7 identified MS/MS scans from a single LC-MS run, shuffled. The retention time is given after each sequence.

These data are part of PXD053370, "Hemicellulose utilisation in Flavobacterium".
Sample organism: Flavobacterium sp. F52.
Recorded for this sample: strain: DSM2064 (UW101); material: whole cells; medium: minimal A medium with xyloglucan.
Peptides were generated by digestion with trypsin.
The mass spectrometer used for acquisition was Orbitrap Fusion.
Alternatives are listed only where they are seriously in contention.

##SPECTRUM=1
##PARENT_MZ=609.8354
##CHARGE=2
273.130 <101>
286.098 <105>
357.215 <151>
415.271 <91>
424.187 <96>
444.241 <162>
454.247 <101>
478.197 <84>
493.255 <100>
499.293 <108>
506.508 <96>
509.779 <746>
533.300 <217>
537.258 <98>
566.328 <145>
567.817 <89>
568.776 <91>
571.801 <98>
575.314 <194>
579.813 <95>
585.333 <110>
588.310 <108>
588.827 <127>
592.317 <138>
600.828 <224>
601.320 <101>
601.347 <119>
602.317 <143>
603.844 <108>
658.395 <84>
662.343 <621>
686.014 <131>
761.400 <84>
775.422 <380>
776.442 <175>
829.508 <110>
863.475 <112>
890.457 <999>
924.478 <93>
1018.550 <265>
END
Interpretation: SLKDIEGSLTR 99%
Peak identities:
m/z 444.241: b4
m/z 509.779: y9²⁺
m/z 533.300: y5
m/z 566.328: y10²⁺
m/z 600.828: precursor-H2O²⁺
m/z 601.320: precursor-NH3²⁺
m/z 662.343: y6
m/z 775.422: y7
m/z 890.457: y8
m/z 1018.550: y9
Retention time: 25.6 min

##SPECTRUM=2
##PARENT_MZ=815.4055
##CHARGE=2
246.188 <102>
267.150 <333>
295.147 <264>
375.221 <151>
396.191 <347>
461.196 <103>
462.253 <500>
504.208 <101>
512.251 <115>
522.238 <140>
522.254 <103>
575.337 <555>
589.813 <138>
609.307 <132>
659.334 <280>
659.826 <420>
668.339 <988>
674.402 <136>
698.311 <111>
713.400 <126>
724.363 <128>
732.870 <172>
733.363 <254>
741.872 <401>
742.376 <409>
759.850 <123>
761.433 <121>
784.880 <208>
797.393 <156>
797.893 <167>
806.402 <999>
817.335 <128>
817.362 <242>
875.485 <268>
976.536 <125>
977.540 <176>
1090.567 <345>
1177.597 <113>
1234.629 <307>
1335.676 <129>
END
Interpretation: FFTGSNTNSVISEVK 99%
Peak identities:
m/z 267.150: a2
m/z 295.147: b2
m/z 375.221: y3
m/z 396.191: b3
m/z 462.253: y4
m/z 522.238: b5-H2O
m/z 575.337: y5
m/z 609.307: y12-NH3²⁺
m/z 659.334: y13-H2O²⁺
m/z 659.826: y13-NH3²⁺
m/z 668.339: y13²⁺
m/z 674.402: y6
m/z 732.870: y14-H2O²⁺
m/z 733.363: y14-NH3²⁺
m/z 741.872: y14²⁺
m/z 742.376: y14²⁺+i
m/z 761.433: y7
m/z 806.402: precursor-H2O²⁺
m/z 875.485: y8
m/z 976.536: y9
m/z 1090.567: y10
m/z 1177.597: y11
m/z 1234.629: y12
m/z 1335.676: y13
Retention time: 30.6 min

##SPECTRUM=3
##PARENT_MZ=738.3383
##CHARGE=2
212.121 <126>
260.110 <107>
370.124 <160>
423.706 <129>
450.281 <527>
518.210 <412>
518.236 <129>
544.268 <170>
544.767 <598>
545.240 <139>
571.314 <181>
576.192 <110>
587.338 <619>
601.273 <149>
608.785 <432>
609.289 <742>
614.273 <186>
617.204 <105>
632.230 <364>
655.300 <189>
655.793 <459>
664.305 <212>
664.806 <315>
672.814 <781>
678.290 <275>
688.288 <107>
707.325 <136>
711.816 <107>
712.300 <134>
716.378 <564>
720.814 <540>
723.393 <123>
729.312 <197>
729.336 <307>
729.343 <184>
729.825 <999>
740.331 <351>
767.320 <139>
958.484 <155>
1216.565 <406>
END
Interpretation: MQEENQEHFKR 99%
Peak identities:
m/z 260.110: b2
m/z 450.281: y3
m/z 544.268: y8²⁺
m/z 587.338: y4
m/z 608.785: y9²⁺
m/z 632.230: b5
m/z 664.305: y10-NH3²⁺
m/z 664.806: y10-NH3²⁺+i
m/z 672.814: y10²⁺
m/z 716.378: y5
m/z 729.336: precursor-H2O²⁺
m/z 729.825: precursor-NH3²⁺
m/z 958.484: y7
m/z 1216.565: y9
Retention time: 10.7 min

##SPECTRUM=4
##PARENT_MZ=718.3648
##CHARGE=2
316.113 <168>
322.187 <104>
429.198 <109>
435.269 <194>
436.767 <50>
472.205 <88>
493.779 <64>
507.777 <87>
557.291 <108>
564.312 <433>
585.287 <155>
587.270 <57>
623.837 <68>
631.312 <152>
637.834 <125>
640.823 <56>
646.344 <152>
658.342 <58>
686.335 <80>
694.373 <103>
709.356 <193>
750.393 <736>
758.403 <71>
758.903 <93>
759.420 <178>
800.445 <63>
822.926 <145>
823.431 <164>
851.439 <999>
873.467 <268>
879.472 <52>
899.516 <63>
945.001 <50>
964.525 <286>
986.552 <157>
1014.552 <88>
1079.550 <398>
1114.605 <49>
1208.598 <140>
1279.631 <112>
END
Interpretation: GVAEDLTWEIFR 99%
Peak identities:
m/z 316.113: internal AED
m/z 322.187: y2
m/z 429.198: internal AEDL
m/z 435.269: y3
m/z 472.205: b5
m/z 557.291: a6
m/z 564.312: y4
m/z 585.287: b6
m/z 631.312: y10-H2O²⁺
m/z 658.342: a7
m/z 686.335: b7
m/z 709.356: precursor-H2O²⁺
m/z 750.393: y5
m/z 851.439: y6
m/z 964.525: y7
m/z 1079.550: y8
m/z 1208.598: y9
m/z 1279.631: y10
Retention time: 43.1 min

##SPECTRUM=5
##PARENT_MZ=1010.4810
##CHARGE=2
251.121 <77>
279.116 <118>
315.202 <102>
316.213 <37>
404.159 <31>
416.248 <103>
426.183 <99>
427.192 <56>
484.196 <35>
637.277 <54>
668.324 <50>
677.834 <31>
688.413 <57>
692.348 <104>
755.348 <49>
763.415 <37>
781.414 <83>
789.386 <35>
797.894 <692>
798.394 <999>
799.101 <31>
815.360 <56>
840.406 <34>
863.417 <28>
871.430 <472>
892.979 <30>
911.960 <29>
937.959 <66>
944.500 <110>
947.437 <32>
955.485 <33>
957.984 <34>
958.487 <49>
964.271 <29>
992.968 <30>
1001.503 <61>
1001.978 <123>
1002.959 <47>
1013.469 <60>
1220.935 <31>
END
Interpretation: FMFPNPNDIYLHDTPAK 99%
Peak identities:
m/z 251.121: a2
m/z 279.116: b2
m/z 315.202: y3
m/z 416.248: y4
m/z 426.183: b3
m/z 637.277: b5
m/z 668.324: y6
m/z 692.348: y12²⁺
m/z 763.415: y7-H2O
m/z 781.414: y7
m/z 789.386: y14-NH3²⁺
m/z 797.894: y14²⁺
m/z 798.394: y14²⁺+i
m/z 871.430: y15²⁺
m/z 1001.978: precursor-NH3²⁺
Retention time: 39.5 min

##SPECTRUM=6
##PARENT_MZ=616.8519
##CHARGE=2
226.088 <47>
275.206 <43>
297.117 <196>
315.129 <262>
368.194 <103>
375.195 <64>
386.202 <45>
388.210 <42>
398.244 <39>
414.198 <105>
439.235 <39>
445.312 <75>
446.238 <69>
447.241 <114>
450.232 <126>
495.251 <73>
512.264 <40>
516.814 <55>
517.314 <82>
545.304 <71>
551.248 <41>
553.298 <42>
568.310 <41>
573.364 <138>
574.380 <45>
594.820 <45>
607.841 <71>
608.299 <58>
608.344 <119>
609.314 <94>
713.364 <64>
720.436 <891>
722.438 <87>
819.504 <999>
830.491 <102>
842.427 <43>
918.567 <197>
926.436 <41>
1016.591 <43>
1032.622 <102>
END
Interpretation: EANVVFQAVKK 99%
Peak identities:
m/z 275.206: y2
m/z 297.117: b3-H2O
m/z 315.129: b3
m/z 386.202: a4
m/z 414.198: b4
m/z 445.312: y4
m/z 446.238: internal VFQA
m/z 495.251: b5-H2O
m/z 516.814: y9²⁺
m/z 573.364: y5
m/z 607.841: precursor-H2O²⁺
m/z 608.344: precursor-NH3²⁺
m/z 720.436: y6
m/z 819.504: y7
m/z 918.567: y8
m/z 1032.622: y9
Retention time: 20.1 min

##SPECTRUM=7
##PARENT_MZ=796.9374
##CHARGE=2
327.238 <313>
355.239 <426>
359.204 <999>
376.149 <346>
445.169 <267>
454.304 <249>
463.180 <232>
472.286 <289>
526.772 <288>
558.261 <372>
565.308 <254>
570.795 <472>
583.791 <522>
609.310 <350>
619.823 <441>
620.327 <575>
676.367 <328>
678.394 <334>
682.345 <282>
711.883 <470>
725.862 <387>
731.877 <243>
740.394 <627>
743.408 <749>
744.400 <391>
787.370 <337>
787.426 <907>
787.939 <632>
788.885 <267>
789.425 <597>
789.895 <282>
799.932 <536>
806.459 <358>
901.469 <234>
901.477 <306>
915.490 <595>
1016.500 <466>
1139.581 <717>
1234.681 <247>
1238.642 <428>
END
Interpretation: LGAIVSHQSEVIPSR 99%
Peak identities:
m/z 327.238: a4
m/z 355.239: b4
m/z 359.204: y3
m/z 454.304: b5
m/z 472.286: y4
m/z 526.772: y9²⁺
m/z 619.823: y11²⁺
m/z 620.327: y11²⁺+i
m/z 676.367: y12²⁺
m/z 678.394: b7
m/z 711.883: y13²⁺
m/z 731.877: y14-NH3²⁺
m/z 740.394: y14²⁺
m/z 787.426: y7
m/z 787.939: precursor-H2O²⁺
m/z 789.425: b8-NH3
m/z 806.459: b8
m/z 915.490: y8
m/z 1139.581: y10
m/z 1234.681: b12
m/z 1238.642: y11
Retention time: 22.3 min